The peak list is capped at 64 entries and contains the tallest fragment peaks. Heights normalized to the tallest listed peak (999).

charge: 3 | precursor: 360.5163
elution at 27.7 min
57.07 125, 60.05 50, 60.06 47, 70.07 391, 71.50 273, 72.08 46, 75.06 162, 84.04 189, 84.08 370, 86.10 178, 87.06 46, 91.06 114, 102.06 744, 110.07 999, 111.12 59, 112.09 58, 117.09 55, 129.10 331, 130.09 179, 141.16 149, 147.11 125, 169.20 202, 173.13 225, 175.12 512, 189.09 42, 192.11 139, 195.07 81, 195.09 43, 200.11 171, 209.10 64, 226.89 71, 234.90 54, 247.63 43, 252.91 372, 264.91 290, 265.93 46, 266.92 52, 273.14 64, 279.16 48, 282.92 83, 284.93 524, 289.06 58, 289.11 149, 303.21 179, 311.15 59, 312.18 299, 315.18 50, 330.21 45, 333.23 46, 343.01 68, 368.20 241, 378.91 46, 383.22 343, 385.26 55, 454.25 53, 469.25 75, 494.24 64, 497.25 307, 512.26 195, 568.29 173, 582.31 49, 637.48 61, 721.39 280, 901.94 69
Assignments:
- 70.07: imm(P)
- 84.04: imm(E-H2O)
- 102.06: imm(E)
- 110.07: imm(H)
- 112.09: imm(R-NH3)
- 175.12: y1
- 192.11: y3(2+)
- 200.11: b1
- 247.63: y4-H2O(2+)
- 312.18: y2
- 368.20: b3
- 383.22: y3
- 469.25: a4
- 494.24: y4-H2O
- 497.25: b4
- 512.26: y4
- 568.29: b5
Matches:
1) (carb)-RPAEAEAHR: leaning
Observed mass: 1078.527 Da

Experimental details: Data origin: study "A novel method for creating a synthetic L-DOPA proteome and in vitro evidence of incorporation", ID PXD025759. The sample is from Homo sapiens. Cleaved with trypsin. MS instrument: Q Exactive.